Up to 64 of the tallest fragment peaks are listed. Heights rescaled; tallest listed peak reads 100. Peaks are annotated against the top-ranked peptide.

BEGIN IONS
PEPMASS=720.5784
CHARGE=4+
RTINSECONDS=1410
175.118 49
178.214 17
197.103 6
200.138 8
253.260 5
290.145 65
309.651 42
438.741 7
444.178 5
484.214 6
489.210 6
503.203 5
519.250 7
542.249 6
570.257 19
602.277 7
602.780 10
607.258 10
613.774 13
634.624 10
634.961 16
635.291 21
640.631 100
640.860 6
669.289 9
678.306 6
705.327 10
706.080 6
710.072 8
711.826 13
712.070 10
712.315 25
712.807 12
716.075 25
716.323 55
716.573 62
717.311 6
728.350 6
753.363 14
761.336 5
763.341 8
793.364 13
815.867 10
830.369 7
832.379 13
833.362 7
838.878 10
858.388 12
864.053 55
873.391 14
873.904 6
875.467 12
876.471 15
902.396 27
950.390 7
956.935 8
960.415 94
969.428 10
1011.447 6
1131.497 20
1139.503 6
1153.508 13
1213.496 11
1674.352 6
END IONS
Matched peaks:
m/z 175.118: y1 +R
m/z 290.145: y2 +D
m/z 309.651: y5++ +GRD
m/z 484.214: y8++ +PHD
m/z 678.306: y11++ +PQY
m/z 838.878: y14++ +PHS
m/z 640.631: y16+++ +SR
m/z 503.203: b4
m/z 960.415: b9
m/z 602.277: b11++ +SR
m/z 956.935: b17++
m/z 716.323: b19+++ +PH
m/z 1131.497: b20++ +D
m/z 864.053: b23+++ +GRD
m/z 902.396: b24+++ +D
m/z 830.369: y14-NH3++
m/z 197.103: b2-NH3
m/z 716.075: prec-H2O++++
Proposed sequence: GRC(+57.02)EAVTADSRPHSPQYPHDGRDDR (confidence 90%)
Modifications: carbamidomethylation on C3 | Molecular formula: C116H179N43O42S | Precursor error: -2.4 ppm | Share of listed intensity explained: 53% | Protein: 5,6-dihydroxyindole-2-carboxylic acid oxidase (TYRP1, P17643) | Location: 63-87 | Taxon: Homo sapiens | Measured neutral mass: 2878.284 Da

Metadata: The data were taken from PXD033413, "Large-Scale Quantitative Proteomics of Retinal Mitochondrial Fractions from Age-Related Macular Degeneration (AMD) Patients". The sample was taken from Homo sapiens. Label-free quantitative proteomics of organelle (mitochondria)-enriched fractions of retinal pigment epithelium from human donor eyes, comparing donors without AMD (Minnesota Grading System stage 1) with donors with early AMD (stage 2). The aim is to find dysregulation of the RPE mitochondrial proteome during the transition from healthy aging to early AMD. The digest was prepared with trypsin. Analysis was carried out on Orbitrap Fusion Lumos.